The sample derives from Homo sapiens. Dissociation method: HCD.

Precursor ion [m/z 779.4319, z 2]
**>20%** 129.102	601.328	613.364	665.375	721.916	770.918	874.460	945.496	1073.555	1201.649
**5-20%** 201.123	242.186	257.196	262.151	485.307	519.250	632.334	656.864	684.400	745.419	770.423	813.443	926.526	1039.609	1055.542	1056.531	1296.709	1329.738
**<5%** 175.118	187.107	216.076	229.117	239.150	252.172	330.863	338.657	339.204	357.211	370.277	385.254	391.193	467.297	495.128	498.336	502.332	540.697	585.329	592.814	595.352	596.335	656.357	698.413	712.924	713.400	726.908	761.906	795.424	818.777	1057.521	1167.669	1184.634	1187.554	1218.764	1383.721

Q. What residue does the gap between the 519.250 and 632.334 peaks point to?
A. The residue mass of leucine or isoleucine (L/I) is 113.084, which matches the gap of 113.084.

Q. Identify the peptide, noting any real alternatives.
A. DIKKQAEILQESR [firm]

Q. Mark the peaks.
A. 175.118: y1 | 262.151: y2 | 391.193: y3 | 519.250: y4 | 632.334: y5 | 745.419: y6 | 874.460: y7 | 945.496: y8 | 1073.555: y9 | 1201.649: y10 | 601.328: y10++ | 1329.738: y11 | 665.375: y11++ | 721.916: y12++ | 229.117: b2 | 357.211: b3 | 485.307: b4 | 613.364: b5 | 684.400: b6 | 813.443: b7 | 926.526: b8 | 1039.609: b9 | 1167.669: b10 | 1296.709: b11 | 1055.542: y9-H2O | 1056.531: y9-NH3 | 592.814: y10-NH3++ | 656.864: y11-NH3++ | 713.400: y12-NH3++ | 339.204: b3-H2O | 467.297: b4-H2O | 595.352: b5-H2O | 596.335: b5-NH3 | 201.123: a2 | 770.423: precursor-H2O++ | 770.918: precursor-NH3++ | 242.186: internal IK | 257.196: internal KK | 370.277: internal IKK | 385.254: internal KKQ | 498.336: internal IKKQ

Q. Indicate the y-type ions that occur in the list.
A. y1, y2, y3, y4, y5, y6, y7, y8, y9, y10, y11 and y12.

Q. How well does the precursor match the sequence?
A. Calc. m/z 779.4334, error -1.9 ppm.

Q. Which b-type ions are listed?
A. b2, b3, b4, b5, b6, b7, b8, b9, b10 and b11.

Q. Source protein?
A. Tubulin-specific chaperone A (TBCA, O75347), residues 49 to 61.